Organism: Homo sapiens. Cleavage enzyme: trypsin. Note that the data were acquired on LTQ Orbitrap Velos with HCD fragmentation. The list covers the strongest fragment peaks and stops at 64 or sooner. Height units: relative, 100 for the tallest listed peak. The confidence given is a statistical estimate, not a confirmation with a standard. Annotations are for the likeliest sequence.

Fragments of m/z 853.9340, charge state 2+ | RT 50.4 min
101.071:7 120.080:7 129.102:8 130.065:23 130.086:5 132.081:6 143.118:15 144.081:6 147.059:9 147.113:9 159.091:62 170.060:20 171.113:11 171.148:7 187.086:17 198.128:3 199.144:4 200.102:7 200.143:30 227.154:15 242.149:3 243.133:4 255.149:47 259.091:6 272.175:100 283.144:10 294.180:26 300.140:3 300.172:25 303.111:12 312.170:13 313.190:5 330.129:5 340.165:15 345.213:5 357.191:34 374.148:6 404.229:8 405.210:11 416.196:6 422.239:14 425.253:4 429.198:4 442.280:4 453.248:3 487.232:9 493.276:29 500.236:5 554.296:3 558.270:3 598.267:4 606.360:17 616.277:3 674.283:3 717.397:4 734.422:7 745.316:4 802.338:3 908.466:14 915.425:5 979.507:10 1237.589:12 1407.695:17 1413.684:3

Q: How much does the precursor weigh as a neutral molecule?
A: Computed: 1705.853 Da. Method: (m/z − 1.00728) × 2.

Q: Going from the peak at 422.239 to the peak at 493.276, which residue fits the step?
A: The spacing of 71.037 matches alanine (A), whose residue mass is 71.037.

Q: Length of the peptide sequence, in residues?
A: 14 residues.

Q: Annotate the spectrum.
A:
147.113  y1
294.180  y2
422.239  y3
493.276  y4
606.360  y5
734.422  y6
908.466  y7
979.507  y8
1237.589  y10
1407.695  y12
300.172  b2
357.191  b3
1413.684  b12
129.102  y1-H2O
130.086  y1-NH3
404.229  y3-H2O
405.210  y3-NH3
717.397  y6-NH3
272.175  a2
143.118  int(LG-CO)
171.113  int(LG)
200.102  int(AQ)
242.149  int(QL)
243.133  int(LE)
259.091  int(EE)
303.111  int(C[+71.0371]Q)
313.190  int(QLA)
330.129  int(EEA)
374.148  int(AC[+71.0371]Q)
416.196  int(C[+71.0371]QL)
429.198  int(GLEE)
487.232  int(AC[+71.0371]QL)
101.071  immonium Q
120.080  immonium F
159.091  immonium W

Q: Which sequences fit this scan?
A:
1. WLGLEEAC[+71.0371]QLAQFK | highly likely, 90%

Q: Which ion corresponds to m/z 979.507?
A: For m/z 979.507, the assignment is y8: the last 8 residues (ACQLAQFK), charge 1+.